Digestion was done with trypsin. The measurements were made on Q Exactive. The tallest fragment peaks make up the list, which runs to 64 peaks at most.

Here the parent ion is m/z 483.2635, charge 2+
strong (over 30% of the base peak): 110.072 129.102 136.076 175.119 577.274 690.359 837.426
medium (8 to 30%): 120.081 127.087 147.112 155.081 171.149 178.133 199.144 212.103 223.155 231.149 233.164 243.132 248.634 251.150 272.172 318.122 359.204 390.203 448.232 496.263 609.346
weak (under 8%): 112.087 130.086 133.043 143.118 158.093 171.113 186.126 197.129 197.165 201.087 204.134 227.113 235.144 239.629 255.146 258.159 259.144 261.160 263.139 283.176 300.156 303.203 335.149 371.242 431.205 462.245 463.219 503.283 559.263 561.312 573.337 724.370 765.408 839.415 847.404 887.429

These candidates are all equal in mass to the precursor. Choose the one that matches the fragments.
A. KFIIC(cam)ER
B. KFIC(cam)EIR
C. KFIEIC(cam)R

C, namely KFIEIC(cam)R. b and y ions matched: 4 for A, 4 for B and 6 for C.

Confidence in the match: very strong, 99%
Explained peaks: 112.087: imm R-NH3 | 120.081: imm F | 133.043: imm C(cam) | 158.093: y1-NH3 | 175.119: y1 | 258.159: b2-H2O | 259.144: b2-NH3 | 318.122: y2-NH3 | 335.149: y2 | 371.242: b3-H2O | 390.203: internal FIE | 431.205: y3-NH3 | 448.232: y3 | 503.283: internal FIEI | 559.263: y4-H2O | 577.274: y4 | 690.359: y5 | 837.426: y6